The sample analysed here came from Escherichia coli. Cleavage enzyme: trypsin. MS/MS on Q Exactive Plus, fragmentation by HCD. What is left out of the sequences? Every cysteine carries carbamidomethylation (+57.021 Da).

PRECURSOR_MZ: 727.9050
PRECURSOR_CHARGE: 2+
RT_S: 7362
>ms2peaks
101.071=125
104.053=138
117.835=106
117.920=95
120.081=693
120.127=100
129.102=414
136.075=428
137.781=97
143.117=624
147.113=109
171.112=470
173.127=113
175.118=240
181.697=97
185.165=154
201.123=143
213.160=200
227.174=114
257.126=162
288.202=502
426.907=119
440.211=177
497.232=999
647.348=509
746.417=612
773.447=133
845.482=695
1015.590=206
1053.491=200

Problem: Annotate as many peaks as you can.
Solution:
| m/z | ion |
|---|---|
| 175.118 | y1 +R |
| 288.202 | y2 +I |
| 647.348 | y5 +LMD |
| 746.417 | y6 +V |
| 845.482 | y7 +V |
| 1015.590 | y9 +GL |
| 440.211 | b4 |
| 497.232 | b5 +G |
| 143.117 | internal GL-CO |
| 171.112 | internal GL |
| 173.127 | internal SL-CO |
| 185.165 | internal LV-CO |
| 201.123 | internal SL |
| 213.160 | internal LV |
| 101.071 | immonium Q |
| 104.053 | immonium M |

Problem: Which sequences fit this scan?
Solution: (pyro)-QSLQGLVVLMDIR
Certainty: 99%

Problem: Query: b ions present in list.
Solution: b4 and b5.